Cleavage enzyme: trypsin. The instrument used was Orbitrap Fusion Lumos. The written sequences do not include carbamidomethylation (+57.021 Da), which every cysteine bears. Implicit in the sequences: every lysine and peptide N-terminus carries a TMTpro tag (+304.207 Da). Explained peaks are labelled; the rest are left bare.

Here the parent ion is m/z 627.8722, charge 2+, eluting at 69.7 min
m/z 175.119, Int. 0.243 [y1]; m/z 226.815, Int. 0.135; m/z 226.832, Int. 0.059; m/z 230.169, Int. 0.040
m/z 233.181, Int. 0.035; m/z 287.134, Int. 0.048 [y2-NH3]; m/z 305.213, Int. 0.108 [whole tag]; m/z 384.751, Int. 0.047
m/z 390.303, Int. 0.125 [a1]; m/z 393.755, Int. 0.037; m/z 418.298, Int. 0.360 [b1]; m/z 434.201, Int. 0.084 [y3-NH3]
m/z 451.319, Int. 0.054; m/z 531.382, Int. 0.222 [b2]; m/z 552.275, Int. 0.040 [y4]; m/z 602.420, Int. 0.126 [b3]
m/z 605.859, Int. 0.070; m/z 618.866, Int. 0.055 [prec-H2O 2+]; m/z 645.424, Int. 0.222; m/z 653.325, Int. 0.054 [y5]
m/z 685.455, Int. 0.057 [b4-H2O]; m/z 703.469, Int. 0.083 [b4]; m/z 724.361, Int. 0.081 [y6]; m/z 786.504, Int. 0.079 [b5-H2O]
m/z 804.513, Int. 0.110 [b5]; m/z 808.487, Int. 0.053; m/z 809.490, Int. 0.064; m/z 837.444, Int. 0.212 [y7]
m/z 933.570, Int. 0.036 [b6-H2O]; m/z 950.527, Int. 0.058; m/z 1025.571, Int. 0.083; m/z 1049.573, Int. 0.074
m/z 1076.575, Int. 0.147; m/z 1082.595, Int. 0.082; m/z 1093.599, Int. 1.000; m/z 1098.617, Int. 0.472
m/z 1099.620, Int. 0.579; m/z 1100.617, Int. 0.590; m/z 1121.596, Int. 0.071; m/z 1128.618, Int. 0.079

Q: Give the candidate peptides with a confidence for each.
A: ILATTFER
Assignment confidence: very high

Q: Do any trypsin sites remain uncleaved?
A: No.